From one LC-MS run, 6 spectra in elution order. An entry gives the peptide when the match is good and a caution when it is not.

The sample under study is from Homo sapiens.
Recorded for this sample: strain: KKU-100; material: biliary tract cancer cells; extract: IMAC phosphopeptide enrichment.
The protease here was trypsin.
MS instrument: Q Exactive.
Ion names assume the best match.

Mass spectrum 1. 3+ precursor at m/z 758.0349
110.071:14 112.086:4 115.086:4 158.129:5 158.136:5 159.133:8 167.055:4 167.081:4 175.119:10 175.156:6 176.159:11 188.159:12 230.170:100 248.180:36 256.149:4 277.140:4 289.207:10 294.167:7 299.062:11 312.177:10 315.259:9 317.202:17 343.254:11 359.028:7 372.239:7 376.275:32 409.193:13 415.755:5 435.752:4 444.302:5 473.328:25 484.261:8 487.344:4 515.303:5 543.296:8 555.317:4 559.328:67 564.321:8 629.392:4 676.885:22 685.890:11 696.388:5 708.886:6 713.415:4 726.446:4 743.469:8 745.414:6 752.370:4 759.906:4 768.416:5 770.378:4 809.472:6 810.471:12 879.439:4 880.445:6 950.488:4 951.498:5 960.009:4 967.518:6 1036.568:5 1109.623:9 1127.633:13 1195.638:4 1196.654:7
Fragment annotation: 376.275 -> y1 +K(tmt) | 743.469 -> y4 +PNR | 372.239 -> y4²⁺ | 343.254 -> b1 +(tmt)-I | 444.302 -> b2 +T | 559.328 -> b3 +D | 696.388 -> b4 +H | 967.518 -> b6 +RN(deam) | 484.261 -> b6²⁺ | 629.392 -> y3-NH3 | 726.446 -> y4-NH3 | 950.488 -> b6-NH3 | 315.259 -> a1 | 409.193 -> internal-DHR | 110.071 -> immonium H | 112.086 -> immonium R-NH3 | 230.170 -> tag ion | 951.498 -> b6-NH3 iso1
Candidates:
- (tmt)-ITDHRN(deam)VS(ph)ES(ph)PNRK(tmt): 55%

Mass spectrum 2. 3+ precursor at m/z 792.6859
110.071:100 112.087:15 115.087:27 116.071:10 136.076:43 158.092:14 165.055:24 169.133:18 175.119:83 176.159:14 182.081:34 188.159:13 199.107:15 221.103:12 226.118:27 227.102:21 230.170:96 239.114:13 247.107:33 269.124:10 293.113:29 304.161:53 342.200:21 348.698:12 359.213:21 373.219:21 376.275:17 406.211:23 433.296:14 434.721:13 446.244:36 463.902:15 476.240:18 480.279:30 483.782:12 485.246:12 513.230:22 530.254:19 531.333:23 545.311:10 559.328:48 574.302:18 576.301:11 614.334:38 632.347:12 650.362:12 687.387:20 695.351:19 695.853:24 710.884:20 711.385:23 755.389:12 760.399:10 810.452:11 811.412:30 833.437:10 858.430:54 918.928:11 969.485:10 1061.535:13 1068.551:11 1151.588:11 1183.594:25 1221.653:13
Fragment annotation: 182.081 -> y1 +Y | 359.213 -> b1 +(tmt)-E | 446.244 -> b2 +S | 559.328 -> b3 +I | 348.698 -> b4²⁺ +H | 811.412 -> b5 +D | 406.211 -> b5²⁺ | 434.721 -> b6²⁺ +G | 969.485 -> b7 +T | 485.246 -> b7²⁺ | 1068.551 -> b8 +V | 293.113 -> y2-H2O | 476.240 -> b7-H2O²⁺ | 1151.588 -> b9-H3PO4 | 576.301 -> b9-H3PO4²⁺ | 695.351 -> b11-H3PO4²⁺ | 531.333 -> a3 | 110.071 -> immonium H | 136.076 -> immonium Y | 230.170 -> tag ion | 695.853 -> b11-H3PO4²⁺ iso1
Candidates:
- (tmt)-ESIHDGTVT(ph)HTFC(cam)GTIEY: 85%
- (tmt)-ESIHDGTVTHT(ph)FC(cam)GTIEY: 15%

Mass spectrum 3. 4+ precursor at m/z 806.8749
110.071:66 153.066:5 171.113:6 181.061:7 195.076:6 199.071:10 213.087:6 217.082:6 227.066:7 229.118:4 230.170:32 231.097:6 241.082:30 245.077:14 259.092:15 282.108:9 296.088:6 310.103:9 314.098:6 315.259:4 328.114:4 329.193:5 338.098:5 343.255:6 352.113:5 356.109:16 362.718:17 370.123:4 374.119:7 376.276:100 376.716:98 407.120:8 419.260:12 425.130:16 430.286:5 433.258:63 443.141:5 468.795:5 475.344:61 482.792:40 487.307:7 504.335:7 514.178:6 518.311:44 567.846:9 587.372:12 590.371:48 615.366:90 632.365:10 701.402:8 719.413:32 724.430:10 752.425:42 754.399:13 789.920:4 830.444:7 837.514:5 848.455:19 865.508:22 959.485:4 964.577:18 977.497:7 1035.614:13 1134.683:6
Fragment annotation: 376.276 -> y1 +K(tmt) | 475.344 -> y2 +V | 590.371 -> y3 +D | 719.413 -> y4 +E | 848.455 -> y5 +E | 977.497 -> y6 +E | 343.255 -> b1 +(tmt)-I | 430.286 -> b2 +S | 487.307 -> b3 +G | 615.366 -> b4 +Q | 752.425 -> b5 +H | 376.716 -> b5²⁺ | 865.508 -> b6 +L | 433.258 -> b6²⁺ | 964.577 -> b7 +V | 482.792 -> b7²⁺ | 1035.614 -> b8 +A | 518.311 -> b8²⁺ | 1134.683 -> b9 +V | 567.846 -> b9²⁺ | 632.365 -> b10²⁺ +E | 754.399 -> b12²⁺ +ED | 789.920 -> b13²⁺ +A | 701.402 -> y4-H2O | 830.444 -> y5-H2O | 959.485 -> y6-H2O | 315.259 -> a1 | 587.372 -> a4 | 724.430 -> a5 | 837.514 -> a6 | 171.113 -> internal-VA | 217.082 -> internal-ED-CO | 227.066 -> internal-ED-H2O | 229.118 -> internal-VE | 231.097 -> internal-EE-CO | 241.082 -> internal-EE-H2O | 245.077 -> internal-ED | 259.092 -> internal-EE | 356.109 -> internal-EED-H2O | 374.119 -> internal-EED | 110.071 -> immonium H | 230.170 -> tag ion
Candidates:
- (tmt)-ISGQHLVAVEEDAES(ph)EDEEEEDVK(tmt): 99%

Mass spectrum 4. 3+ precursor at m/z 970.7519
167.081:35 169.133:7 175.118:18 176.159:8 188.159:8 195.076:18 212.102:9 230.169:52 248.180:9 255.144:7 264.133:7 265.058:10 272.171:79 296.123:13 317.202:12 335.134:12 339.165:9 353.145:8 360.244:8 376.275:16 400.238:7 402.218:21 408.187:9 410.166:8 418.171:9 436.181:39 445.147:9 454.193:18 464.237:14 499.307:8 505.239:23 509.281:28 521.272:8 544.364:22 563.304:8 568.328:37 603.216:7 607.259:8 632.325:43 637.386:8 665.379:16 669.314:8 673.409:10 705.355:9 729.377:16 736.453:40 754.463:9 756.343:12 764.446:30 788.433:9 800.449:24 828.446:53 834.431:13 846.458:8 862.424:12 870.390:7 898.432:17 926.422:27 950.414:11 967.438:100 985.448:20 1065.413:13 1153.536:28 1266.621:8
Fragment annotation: 175.118 -> y1 +R | 272.171 -> y2 +P | 607.259 -> y5 +PAS(ph) | 1065.413 -> y9 | 317.202 -> b1 +(tmt)-S | 464.237 -> b2 +M(ox) | 563.304 -> b3 +V | 926.422 -> b6 +S(ph)PV | 255.144 -> y2-NH3 | 509.281 -> y5-H3PO4 | 669.314 -> y6-H3PO4 | 756.343 -> y7-H3PO4 | 870.390 -> y8-H3PO4 | 967.438 -> y9-H3PO4 | 1153.536 -> y11-H3PO4 | 1266.621 -> y12-H3PO4 | 400.238 -> b2-CH4SO | 499.307 -> b3-CH4SO | 632.325 -> b4-H3PO4 | 729.377 -> b5-H3PO4 | 828.446 -> b6-H3PO4 | 862.424 -> b6-CH4SO | 898.432 -> a6 | 212.102 -> internal-PN | 265.058 -> internal-S(ph)P | 230.169 -> tag ion
Candidates:
- (tmt)-SM(ox)VS(ph)PVPS(ph)PTGTISVPNSC(cam)PAS(ph)PR: 70%
- (tmt)-SM(ox)VS(ph)PVPSPTGT(ph)ISVPNSC(cam)PAS(ph)PR: 15%
- (tmt)-SM(ox)VS(ph)PVPSPT(ph)GTISVPNSC(cam)PAS(ph)PR: 10%

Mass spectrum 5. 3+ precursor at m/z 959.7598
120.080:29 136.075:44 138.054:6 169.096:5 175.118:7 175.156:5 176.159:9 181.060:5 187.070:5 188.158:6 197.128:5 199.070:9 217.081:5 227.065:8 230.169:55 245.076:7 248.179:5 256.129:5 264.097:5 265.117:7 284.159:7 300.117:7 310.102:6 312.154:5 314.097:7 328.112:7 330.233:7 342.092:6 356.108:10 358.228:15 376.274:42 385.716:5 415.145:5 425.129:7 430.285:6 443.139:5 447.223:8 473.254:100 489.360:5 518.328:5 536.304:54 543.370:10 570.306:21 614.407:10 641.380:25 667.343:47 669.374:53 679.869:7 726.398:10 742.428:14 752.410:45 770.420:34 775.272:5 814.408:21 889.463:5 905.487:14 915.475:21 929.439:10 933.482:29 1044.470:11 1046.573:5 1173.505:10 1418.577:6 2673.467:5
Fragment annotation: 376.274 -> y1 +K(tmt) | 536.304 -> y2 +C(cam) | 358.228 -> b1 +(tmt)-Q | 473.254 -> b2 +D | 570.306 -> b3 +P | 669.374 -> b4 +V | 770.420 -> b5 +T | 933.482 -> b6 +Y | 1046.573 -> b7 +I | 752.410 -> b5-H2O | 915.475 -> b6-H2O | 330.233 -> a1 | 641.380 -> a4 | 742.428 -> a5 | 905.487 -> a6 | 197.128 -> internal-PV | 199.070 -> internal-TD-H2O | 217.081 -> internal-TD | 227.065 -> internal-DE-H2O | 245.076 -> internal-DE | 265.117 -> internal-TY | 312.154 -> internal-DPV | 120.080 -> immonium F | 136.075 -> immonium Y | 230.169 -> tag ion
Candidates:
- (tmt)-QDPVTYIS(ph)ETDEEDDFM(ox)C(cam)K(tmt) picked at isotope +1: 70%
- (tmt)-QDPVTYISET(ph)DEEDDFM(ox)C(cam)K(tmt) picked at isotope +1: 25%

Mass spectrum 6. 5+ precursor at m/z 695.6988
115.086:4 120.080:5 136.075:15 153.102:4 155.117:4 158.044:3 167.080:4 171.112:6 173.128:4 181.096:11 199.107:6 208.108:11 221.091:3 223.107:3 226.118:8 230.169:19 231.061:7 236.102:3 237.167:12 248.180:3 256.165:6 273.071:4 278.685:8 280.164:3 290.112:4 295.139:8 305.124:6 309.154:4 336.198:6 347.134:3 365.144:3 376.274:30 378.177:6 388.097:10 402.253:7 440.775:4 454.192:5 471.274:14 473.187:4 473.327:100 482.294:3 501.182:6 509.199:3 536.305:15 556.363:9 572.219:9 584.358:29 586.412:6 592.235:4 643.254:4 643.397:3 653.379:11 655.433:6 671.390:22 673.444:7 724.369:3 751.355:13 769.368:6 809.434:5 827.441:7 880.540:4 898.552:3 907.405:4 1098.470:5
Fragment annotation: 376.274 -> y1 +K(tmt) | 473.327 -> y2 +P | 237.167 -> y2²⁺ | 586.412 -> y3 +L | 673.444 -> y4 +S | 898.552 -> y6 +PQ | 402.253 -> b2 +(tmt)-TA | 769.368 -> b5 +S(ph)IS | 655.433 -> y4-H2O | 880.540 -> y6-H2O | 440.775 -> y6-H2O²⁺ | 471.274 -> b3-H3PO4 | 584.358 -> b4-H3PO4 | 671.390 -> b5-H3PO4 | 751.355 -> b5-H2O | 171.112 -> internal-PT-CO | 181.096 -> internal-PT-H2O | 199.107 -> internal-PT | 221.091 -> internal-YG | 226.118 -> internal-PQ | 365.144 -> internal-GSYG | 136.075 -> immonium Y | 230.169 -> tag ion
Candidates:
- (tmt)-TAS(ph)ISS(ph)S(ph)PSEGT(ph)PTVGSYGC(cam)TPQSLPK(tmt): 25%
- (tmt)-TAS(ph)ISS(ph)S(ph)PSEGTPTVGSYGC(cam)T(ph)PQSLPK(tmt): 20%
- (tmt)-TAS(ph)ISSS(ph)PS(ph)EGT(ph)PTVGSYGC(cam)TPQSLPK(tmt): 10%
- (tmt)-TAS(ph)ISS(ph)S(ph)PSEGTPTVGS(ph)YGC(cam)TPQSLPK(tmt): 5%